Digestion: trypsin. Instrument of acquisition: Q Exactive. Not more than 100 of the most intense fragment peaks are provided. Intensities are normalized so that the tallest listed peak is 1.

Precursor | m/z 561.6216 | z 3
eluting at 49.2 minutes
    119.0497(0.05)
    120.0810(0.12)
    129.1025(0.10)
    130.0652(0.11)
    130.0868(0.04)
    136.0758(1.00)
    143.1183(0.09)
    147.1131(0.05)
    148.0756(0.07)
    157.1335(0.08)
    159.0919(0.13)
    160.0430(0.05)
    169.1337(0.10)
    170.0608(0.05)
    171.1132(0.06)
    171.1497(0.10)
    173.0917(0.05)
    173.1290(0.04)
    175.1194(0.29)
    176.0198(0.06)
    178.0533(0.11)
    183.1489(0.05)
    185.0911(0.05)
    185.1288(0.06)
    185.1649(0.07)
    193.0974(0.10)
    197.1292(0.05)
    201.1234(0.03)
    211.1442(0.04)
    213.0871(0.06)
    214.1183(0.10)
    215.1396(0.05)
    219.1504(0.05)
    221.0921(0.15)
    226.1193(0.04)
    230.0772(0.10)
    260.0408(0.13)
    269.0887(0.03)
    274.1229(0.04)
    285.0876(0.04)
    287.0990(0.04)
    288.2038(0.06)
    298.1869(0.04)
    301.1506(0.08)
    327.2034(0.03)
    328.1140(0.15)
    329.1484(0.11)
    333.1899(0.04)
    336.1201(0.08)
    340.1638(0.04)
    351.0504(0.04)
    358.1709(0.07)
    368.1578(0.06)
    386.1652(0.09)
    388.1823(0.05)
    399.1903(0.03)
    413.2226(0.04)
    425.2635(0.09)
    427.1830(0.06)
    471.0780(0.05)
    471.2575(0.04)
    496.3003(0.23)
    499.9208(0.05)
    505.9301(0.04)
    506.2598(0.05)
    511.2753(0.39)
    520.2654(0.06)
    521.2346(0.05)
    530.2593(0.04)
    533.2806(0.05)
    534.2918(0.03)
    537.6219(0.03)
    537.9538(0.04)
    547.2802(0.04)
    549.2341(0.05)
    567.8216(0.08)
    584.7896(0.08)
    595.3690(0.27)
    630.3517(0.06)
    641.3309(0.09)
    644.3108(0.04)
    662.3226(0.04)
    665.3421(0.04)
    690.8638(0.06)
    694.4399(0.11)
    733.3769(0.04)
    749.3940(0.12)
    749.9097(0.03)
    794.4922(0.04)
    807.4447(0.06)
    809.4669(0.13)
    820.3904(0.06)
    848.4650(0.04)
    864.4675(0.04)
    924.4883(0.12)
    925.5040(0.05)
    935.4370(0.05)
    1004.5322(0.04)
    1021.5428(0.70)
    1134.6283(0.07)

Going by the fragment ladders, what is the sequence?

Precursor m/z = 561.6216, charge = 3+, neutral mass = 1681.843 Da.

For the y series, read from the C-terminus and start from water plus a proton (19.018):
y1 175.1194: +156.1016 = R
y2 288.2038: +113.0844 = L/I
y3 425.2635: +137.0597 = H
y4 496.3003: +71.0368 = A
y5 595.3690: +99.0687 = V
y6 694.4399: +99.0709 = V
y7 809.4669: +115.0270 = D
y8 924.4883: +115.0214 = D
y9 1021.5428: +97.0545 = P
y10 1134.6283: +113.0855 = L/I
Difference between MH+ and the last y ion: 548.22 = a gap, not read here

b ions, from the N-terminus, starting at a proton (1.007):
b2 221.0921: +220.0848 = a gap consistent with G + Y
b3 336.1201: +115.0280 = D
b? 549.2341: +213.1140 = a gap consistent with G + R, or N + V
b? 662.3226: +113.0885 = L/I

Partial sequence: [220.0848 Da]D[213.1140 Da]LPDDVVAHLR. Read L as L or I.

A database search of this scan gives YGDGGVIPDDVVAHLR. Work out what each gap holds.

220.0848: YG, 220.085 by calculation
213.1140: GGV, 213.111 by calculation
Whole peptide: calculated 1681.842 Da, measured 1681.843.

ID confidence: confident
Peak annotations: 136.0758 is Y immonium, 143.1183 is VA-CO internal, 171.1132 is VA internal, 175.1194 is y1, 183.1489 is IP-CO internal, 185.0911 is PD-CO internal, 193.0974 is a2, 211.1442 is IP internal, 213.0871 is PD internal, 214.1183 is GGV internal, 221.0921 is b2, 230.0772 is GDG internal, 287.0990 is GDGG internal, 288.2038 is y2, 298.1869 is y5^2, 327.2034 is GGVI internal, 328.1140 is PDD internal, 329.1484 is DGGV internal, 336.1201 is b3, 425.2635 is y3, 427.1830 is PDDV internal, 496.3003 is y4, 511.2753 is y9^2, 521.2346 is a6, 549.2341 is b6, 567.8216 is y10^2, 595.3690 is y5, 644.3108 is b7-H2O, 662.3226 is b7, 694.4399 is y6, 809.4669 is y7, 924.4883 is y8, 1004.5322 is y9-NH3, 1021.5428 is y9, 1134.6283 is y10